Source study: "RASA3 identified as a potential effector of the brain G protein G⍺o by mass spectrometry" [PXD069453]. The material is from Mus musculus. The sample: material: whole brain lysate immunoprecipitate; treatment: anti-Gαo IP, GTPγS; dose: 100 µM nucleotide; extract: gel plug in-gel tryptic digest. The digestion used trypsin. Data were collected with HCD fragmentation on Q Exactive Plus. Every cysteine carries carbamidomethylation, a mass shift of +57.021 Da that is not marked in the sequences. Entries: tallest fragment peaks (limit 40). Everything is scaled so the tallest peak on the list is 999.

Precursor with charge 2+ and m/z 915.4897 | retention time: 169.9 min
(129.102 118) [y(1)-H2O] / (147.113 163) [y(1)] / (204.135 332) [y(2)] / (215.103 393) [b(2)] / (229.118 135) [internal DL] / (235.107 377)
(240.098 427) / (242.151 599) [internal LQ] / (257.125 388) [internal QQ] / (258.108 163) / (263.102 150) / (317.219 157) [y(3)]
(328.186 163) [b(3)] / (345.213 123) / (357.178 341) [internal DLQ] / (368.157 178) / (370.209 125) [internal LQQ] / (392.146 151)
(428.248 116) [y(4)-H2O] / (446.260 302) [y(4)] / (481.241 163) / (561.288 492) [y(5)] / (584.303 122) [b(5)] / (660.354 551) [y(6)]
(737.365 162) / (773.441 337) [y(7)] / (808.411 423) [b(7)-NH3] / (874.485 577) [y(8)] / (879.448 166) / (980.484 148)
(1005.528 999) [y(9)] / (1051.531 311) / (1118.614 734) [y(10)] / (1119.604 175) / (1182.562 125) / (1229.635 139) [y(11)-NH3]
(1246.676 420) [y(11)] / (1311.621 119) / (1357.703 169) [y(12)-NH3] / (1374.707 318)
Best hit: VDLQQQIMTIVDELGK
Conf.: 99%
Modifications: none
Formula: C79H136N20O27S
Intensity explained: 72%
Bonds covered: 13 of 15
Protein: Alpha-tubulin N-acetyltransferase 1 (Atat1, Q8K341)
Protein's organism: Mus musculus
Neutral mass: 1828.965 Da
Order not fixed by the main ion series: V1-D2